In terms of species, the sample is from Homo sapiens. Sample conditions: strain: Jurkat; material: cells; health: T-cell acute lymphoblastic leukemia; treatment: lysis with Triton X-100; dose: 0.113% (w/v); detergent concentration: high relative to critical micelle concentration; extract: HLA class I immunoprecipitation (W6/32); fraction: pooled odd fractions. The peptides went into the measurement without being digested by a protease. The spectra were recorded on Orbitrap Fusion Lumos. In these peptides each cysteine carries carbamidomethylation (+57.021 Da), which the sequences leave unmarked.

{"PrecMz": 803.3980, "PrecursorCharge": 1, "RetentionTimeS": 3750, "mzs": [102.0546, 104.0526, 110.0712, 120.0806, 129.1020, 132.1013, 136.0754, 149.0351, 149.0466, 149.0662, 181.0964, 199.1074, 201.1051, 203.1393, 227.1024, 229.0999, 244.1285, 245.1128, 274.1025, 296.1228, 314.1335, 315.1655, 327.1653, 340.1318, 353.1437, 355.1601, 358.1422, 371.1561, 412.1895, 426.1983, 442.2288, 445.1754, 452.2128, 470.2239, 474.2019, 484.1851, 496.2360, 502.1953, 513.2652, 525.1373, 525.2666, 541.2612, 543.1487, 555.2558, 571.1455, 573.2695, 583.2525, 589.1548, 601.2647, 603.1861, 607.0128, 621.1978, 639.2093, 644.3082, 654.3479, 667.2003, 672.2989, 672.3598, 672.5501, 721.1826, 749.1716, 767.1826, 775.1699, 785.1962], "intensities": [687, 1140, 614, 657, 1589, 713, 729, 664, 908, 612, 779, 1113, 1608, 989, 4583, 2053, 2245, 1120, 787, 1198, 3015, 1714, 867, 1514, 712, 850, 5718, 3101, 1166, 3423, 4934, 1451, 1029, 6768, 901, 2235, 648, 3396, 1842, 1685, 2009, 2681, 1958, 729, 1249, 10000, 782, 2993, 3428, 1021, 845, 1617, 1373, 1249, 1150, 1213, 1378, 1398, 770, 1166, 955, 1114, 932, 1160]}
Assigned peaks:
132.1013,y1
203.1393,y2
672.3598,y7
229.0999,b2
358.1422,b3
445.1754,b4
502.1953,b5
601.2647,b6
672.2989,b7
654.3479,y7-H2O
484.1851,b5-H2O
583.2525,b6-H2O
201.1051,a2
474.2019,a5
573.2695,a6
644.3082,a7
244.1285,internal-SGV
274.1025,internal-ESG
296.1228,internal-PES-H2O
314.1335,internal-PES
315.1655,internal-SGVA
371.1561,internal-PESG
470.2239,internal-PESGV
541.2612,internal-PESGVA
102.0546,E immonium
104.0526,M immonium
Matches: {"MPESGVAL": "very strong, 99%"}
Molecular formula: C34H58N8O12S; Monoisotopic mass: 802.3895 Da; Matched intensity: 54%; Backbone bonds with an ion: 7 of 7; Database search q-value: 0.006; Taxon: Homo sapiens; Neutral mass: 802.391 Da; Order taken from the database: none